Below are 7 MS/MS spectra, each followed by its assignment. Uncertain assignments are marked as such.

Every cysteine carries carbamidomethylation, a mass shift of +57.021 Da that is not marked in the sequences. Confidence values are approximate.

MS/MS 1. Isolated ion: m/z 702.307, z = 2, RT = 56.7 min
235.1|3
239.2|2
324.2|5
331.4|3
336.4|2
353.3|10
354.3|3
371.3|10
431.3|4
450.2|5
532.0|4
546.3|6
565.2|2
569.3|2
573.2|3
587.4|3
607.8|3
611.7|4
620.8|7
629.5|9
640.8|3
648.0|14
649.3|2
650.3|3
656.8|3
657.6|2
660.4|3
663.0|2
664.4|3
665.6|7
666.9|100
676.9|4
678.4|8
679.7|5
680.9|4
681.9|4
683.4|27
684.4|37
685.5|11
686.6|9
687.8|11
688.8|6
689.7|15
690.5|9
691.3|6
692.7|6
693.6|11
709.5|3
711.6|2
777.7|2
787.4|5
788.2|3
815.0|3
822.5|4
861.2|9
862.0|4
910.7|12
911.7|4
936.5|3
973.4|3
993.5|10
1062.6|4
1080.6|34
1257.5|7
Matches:
1. YCSGNIYDFHK (almost certain, 99%)
Source protein: Nucleoporin NUP192 (NUP192, P47054)
Observed mass: 1402.599 Da
Ions assigned:
431.3 → y3 +FHK
546.3 → y4 +D
709.5 → y5 +Y
822.5 → y6 +I
936.5 → y7 +N
993.5 → y8 +G
1080.6 → y9 +S
324.2 → b2 +YC
973.4 → b8
1257.5 → b10 +FH
629.5 → b10^2
1062.6 → y9-H2O
450.2 → b4-H2O
565.2 → b5-NH3
693.6 → precursor-H2O^2

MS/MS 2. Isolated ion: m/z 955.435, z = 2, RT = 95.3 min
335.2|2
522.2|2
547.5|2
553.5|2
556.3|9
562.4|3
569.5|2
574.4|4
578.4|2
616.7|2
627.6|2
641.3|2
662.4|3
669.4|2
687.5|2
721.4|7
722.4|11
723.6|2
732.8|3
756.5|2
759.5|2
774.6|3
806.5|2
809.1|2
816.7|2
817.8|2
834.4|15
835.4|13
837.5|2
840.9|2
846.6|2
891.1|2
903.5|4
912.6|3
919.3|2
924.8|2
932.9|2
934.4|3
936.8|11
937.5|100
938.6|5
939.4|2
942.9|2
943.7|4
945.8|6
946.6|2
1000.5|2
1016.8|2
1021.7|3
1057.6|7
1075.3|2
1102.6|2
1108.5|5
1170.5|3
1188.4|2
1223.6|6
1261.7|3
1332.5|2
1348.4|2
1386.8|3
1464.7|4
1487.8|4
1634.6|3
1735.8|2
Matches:
1. FQFTYDSSVICNICR (almost certain, 99%)
Source protein: SED5-binding protein 3 (SFB3, P38810)
Observed mass: 1908.855 Da
Ions assigned:
335.2 → y2 +CR
562.4 → y4 +NI
722.4 → y5 +C
934.4 → y7 +VI
1021.7 → y8 +S
1108.5 → y9 +S
1223.6 → y10 +D
1386.8 → y11 +Y
1487.8 → y12 +T
687.5 → b5
1735.8 → b14
1057.6 → b9-H2O
1170.5 → b10-H2O
774.6 → a6
723.6 → y5 iso1

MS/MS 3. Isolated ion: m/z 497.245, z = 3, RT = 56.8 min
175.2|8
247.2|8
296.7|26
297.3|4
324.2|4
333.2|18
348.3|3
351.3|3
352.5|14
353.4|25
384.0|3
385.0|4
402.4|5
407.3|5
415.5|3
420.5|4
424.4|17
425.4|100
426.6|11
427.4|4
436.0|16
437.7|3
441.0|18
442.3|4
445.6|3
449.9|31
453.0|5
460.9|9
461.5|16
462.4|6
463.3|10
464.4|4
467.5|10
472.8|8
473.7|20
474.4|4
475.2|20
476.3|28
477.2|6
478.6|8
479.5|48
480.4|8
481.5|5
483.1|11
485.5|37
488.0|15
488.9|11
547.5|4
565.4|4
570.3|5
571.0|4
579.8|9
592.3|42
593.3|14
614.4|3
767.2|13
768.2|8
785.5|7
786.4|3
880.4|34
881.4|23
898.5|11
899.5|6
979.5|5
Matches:
1. EIGHGAYGIVCSAR (almost certain, 99%)
Source protein: Mitogen-activated protein kinase SLT2/MPK1 (SLT2, Q00772)
Observed mass: 1488.713 Da
Ions assigned:
175.2 → y1 +R
333.2 → y3 +SA
592.3 → y5 +VC
296.7 → y5^2
353.4 → y6^2 +I
463.3 → y8^2 +YG
565.4 → b6
785.5 → b8 +YG
898.5 → b9 +I
449.9 → b9^2
475.2 → y4-H2O
880.4 → b9-H2O
441.0 → b9-H2O^2
476.3 → b5-H2O or y4-NH3
593.3 → y5 iso1
786.4 → b8 iso1
881.4 → b9-H2O iso1
899.5 → b9 iso1

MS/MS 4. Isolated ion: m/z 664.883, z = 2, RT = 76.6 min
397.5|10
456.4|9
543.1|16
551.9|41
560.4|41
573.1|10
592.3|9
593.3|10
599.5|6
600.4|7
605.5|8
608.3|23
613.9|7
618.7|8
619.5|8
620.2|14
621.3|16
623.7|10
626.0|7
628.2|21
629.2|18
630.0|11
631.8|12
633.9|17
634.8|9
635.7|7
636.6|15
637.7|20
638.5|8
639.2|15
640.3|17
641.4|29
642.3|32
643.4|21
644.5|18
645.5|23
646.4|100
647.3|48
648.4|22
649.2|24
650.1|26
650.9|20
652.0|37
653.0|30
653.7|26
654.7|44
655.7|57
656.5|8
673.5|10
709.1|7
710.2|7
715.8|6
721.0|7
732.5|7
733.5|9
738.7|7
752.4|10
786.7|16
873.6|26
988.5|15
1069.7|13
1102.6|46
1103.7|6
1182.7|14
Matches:
1. ILNDSLIYHLK (almost certain, 99%)
Source protein: Cohesin subunit SCC3 (IRR1, P40541)
Observed mass: 1327.751 Da
Ions assigned:
397.5 → y3 +HLK
560.4 → y4 +Y
673.5 → y5 +I
786.7 → y6 +L
873.6 → y7 +S
988.5 → y8 +D
1102.6 → y9 +N
551.9 → y9^2
456.4 → b4
1069.7 → b9
1182.7 → b10 +L
599.5 → y10-H2O^2
752.4 → b7-NH3
655.7 → precursor-H2O^2
1103.7 → y9 iso1

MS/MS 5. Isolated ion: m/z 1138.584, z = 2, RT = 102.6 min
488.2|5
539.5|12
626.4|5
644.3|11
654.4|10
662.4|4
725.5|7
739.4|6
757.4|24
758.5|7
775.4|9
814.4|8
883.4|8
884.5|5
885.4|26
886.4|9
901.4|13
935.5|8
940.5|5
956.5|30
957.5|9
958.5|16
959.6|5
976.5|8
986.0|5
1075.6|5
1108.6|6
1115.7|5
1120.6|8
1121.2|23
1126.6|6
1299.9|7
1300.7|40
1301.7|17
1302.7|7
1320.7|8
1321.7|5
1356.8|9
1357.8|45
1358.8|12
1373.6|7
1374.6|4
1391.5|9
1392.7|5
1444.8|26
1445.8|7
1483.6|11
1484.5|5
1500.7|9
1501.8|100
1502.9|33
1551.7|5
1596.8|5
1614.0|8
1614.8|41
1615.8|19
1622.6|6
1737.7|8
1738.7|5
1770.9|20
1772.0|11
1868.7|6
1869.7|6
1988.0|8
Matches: not identified
Observed mass: 2275.153 Da

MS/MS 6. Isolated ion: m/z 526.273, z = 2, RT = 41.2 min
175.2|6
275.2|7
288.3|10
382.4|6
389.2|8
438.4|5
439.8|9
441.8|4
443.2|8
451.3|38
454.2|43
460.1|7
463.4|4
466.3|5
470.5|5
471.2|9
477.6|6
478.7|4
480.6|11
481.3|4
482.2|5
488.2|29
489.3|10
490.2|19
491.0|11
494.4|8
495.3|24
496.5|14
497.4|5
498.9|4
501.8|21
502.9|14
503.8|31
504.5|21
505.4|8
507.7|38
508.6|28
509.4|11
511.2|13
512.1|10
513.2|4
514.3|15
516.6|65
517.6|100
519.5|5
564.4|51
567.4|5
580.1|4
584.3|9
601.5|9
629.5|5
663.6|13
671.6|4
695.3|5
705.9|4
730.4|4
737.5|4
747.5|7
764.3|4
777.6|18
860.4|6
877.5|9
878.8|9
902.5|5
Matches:
1. CNNVLYIR (highly likely, 90%)
Source protein: Small nuclear ribonucleoprotein F (SMX3, P54999)
Observed mass: 1050.531 Da
Ions assigned:
175.2 → y1 +R
288.3 → y2 +I
451.3 → y3 +Y
564.4 → y4 +L
663.6 → y5 +V
777.6 → y6 +N
275.2 → b2 +CN
389.2 → b3 +N
488.2 → b4 +V
601.5 → b5 +L
764.3 → b6 +Y
877.5 → b7 +I
471.2 → b4-NH3
584.3 → b5-NH3
747.5 → b6-NH3
860.4 → b7-NH3
517.6 → precursor-H2O^2
489.3 → b4 iso1

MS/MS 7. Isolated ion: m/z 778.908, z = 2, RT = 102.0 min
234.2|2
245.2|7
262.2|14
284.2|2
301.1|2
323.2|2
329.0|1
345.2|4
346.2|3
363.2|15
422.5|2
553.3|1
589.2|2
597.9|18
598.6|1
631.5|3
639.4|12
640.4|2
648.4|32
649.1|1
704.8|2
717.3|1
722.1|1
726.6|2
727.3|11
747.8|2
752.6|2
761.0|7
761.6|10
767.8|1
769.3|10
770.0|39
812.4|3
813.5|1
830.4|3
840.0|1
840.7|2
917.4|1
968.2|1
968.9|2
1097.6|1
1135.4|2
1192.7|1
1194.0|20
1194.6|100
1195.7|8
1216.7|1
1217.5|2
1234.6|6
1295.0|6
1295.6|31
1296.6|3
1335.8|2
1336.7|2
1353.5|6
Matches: none found
Observed mass: 1555.801 Da

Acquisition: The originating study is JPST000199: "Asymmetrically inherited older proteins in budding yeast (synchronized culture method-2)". Sampled organism(s): Saccharomyces cerevisiae. Proteolysis was carried out with trypsin. For these measurements the instrument was LTQ Orbitrap. Fragment m/z values are accurate only to about 0.5.